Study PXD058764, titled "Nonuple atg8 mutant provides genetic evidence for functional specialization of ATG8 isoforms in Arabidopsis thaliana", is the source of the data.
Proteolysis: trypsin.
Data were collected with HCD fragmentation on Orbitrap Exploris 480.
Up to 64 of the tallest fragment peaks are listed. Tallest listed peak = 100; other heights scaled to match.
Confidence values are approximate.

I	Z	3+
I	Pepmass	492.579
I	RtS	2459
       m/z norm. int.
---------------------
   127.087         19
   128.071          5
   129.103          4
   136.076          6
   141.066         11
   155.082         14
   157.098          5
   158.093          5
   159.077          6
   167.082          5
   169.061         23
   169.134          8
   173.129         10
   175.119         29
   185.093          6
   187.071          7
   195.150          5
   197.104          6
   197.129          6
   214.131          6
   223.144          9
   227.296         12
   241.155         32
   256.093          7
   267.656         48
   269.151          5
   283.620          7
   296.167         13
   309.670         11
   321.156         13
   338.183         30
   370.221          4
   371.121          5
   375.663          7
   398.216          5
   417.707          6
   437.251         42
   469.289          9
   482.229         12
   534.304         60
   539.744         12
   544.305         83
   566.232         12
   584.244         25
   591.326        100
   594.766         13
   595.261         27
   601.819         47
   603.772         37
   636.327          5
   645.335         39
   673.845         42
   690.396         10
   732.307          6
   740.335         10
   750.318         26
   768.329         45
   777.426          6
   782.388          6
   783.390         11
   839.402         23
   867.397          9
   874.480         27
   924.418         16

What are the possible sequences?
EGSDGRPSVGPVYR - confident

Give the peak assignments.
127.087 [int GP-CO]; 129.103 [int VG-CO]; 136.076 [immonium Y]; 155.082 [int GP]; 157.098 [int VG]; 158.093 [y1-NH3]; 159.077 [a2]; 167.082 [int PS-H2O]; 169.061 [b2-H2O]; 169.134 [int PV-CO]; 175.119 [y1]; 185.093 [int PS]; 187.071 [b2]; 197.129 [int PV]; 214.131 [int GR]; 256.093 [b3-H2O]; 267.656 [y4++]; 296.167 [y5++]; 321.156 [y2-NH3]; 338.183 [y2]; 371.121 [b4-H2O]; 398.216 [int GRPS]; 437.251 [y3]; 534.304 [y4]; 544.305 [y10++]; 584.244 [b6-H2O]; 591.326 [y5]; 601.819 [y11++]; 636.327 [y12-H2O++]; 645.335 [y12++]; 673.845 [y13++]; 690.396 [y6]; 768.329 [b8-H2O]; 777.426 [y7]; 867.397 [b9-H2O]; 874.480 [y8]; 924.418 [b10-H2O]

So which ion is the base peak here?
Peak m/z 591.326 -> y5: the last 5 residues (GPVYR), charge 1+.

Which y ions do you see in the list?
y1, y2, y3, y4, y5, y6, y7, y8, y10, y11, y12 and y13.

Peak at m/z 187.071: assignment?
That peak, m/z 187.071, is b2: the first 2 residues (EG), charge 1+.

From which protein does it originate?
Long chain acyl-CoA synthetase 4 (LACS4, Q9T0A0), residues 16 to 29 (not unique: other genes encoding it, 2).